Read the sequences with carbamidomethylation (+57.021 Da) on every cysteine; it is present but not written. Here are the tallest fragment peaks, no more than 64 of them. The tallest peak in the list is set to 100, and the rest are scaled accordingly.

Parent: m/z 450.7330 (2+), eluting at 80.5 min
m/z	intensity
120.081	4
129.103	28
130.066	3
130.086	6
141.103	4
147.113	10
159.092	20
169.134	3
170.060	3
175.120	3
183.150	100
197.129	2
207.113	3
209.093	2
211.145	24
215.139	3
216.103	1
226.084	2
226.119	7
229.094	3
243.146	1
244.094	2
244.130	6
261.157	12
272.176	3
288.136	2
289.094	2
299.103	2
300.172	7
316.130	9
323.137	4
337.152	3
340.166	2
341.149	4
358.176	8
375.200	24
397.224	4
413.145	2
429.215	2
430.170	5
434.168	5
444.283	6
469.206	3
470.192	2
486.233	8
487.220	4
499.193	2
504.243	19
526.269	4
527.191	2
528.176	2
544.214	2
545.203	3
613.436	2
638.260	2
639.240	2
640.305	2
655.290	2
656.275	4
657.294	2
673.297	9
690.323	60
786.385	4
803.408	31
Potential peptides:
1) PLWENNK: fairly high
2) PIWENNK: very low
The sequence fits with Ile and with Leu.
Elemental formula: C41H61N11O12
Precursor mass error: +1.5 ppm
Matched intensity: 82%
Bond coverage: 6 of 6
Peak labels for the first candidate:
120.081	4	?
129.103	28	y1-H2O
130.066	3	?
130.086	6	y1-NH3
141.103	4	?
147.113	10	y1
159.092	20	Imm-W
169.134	3	?
170.060	3	?
175.120	3	?
183.150	100	a2
197.129	2	?
207.113	3	?
209.093	2	?
211.145	24	b2
215.139	3	?
216.103	1	?
226.084	2	int. EN-H2O
226.119	7	?
229.094	3	int. NN
243.146	1	y2-H2O
244.094	2	int. EN
244.130	6	y2-NH3
261.157	12	y2
272.176	3	int. LW-CO
288.136	2	int. WE-CO
289.094	2	?
299.103	2	?
300.172	7	int. LW
316.130	9	int. WE
323.137	4	?
337.152	3	y5-NH3^2+
340.166	2	?
341.149	4	?
358.176	8	y3-NH3
375.200	24	y3
397.224	4	b3
413.145	2	?
429.215	2	int. LWE
430.170	5	int. WEN
434.168	5	?
444.283	6	?
469.206	3	?
470.192	2	?
486.233	8	y4-H2O
487.220	4	y4-NH3
499.193	2	?
504.243	19	y4
526.269	4	b4
527.191	2	?
528.176	2	?
544.214	2	int. WENN
545.203	3	?
613.436	2	?
638.260	2	?
639.240	2	?
640.305	2	b5
655.290	2	?
656.275	4	?
657.294	2	?
673.297	9	y5-NH3
690.323	60	y5
786.385	4	y6-NH3
803.408	31	y6

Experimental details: The sample under study is from Bombyx mori. Sample details: material: whole animal; time: pupa, day 3 post-pupation; stage: pupa. Proteolytic enzyme: trypsin. Acquisition details: instrument Orbitrap Exploris 480, fragmentation HCD.